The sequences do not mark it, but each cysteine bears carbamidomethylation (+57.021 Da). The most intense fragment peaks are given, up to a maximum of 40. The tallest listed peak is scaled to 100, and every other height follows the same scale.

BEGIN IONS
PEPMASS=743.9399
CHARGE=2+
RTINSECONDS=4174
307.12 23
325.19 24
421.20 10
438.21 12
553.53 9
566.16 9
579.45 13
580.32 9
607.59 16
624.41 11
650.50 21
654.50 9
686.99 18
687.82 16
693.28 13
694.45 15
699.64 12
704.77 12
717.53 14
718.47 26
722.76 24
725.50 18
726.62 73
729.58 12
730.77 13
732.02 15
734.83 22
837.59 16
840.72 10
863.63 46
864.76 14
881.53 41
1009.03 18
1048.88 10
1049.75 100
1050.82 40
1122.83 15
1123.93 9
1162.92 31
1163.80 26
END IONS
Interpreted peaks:
579.45,y5+
650.50,y6+ +A
863.63,y8+ +NV
1049.75,y9+ +W
1162.92,y10+ +L
686.99,y12++ +PI
325.19,b3+ +NPI
624.41,b5+ +LW
837.59,b7+ +NV
1122.83,b10+ +ADV
864.76,y8+ M+1
1050.82,y9+ M+1
1123.93,b10+ M+1
1163.80,y10+ M+1
Rank 1: NPILWNVADVVIK[Label:13C(6)]
Confidence: 99%
Modified residues: a heavy SILAC label on K13
Molecular formula: C64[13C]6H113N17O18
Monoisotopic mass: 1485.8651 Da
Explained intensity: 45%
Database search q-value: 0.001
Species: Homo sapiens
Precursor neutral mass: 1485.865 Da

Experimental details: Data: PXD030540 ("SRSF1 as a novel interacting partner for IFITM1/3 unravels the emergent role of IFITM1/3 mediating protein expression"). Origin (species): Homo sapiens. Recorded for this sample: strain: SiHa; material: cell lysate streptavidin pull-down eluate; time: 24 h after transfection; extract: streptavidin affinity purification; silac mix: SBP-IFITM1 pull-down vs SBP-empty vector pull-down. The enzyme used for digestion was trypsin. Fragmentation was carried out by CID, with LTQ Orbitrap Elite as the instrument. Fragment tolerance: 0.5 m/z.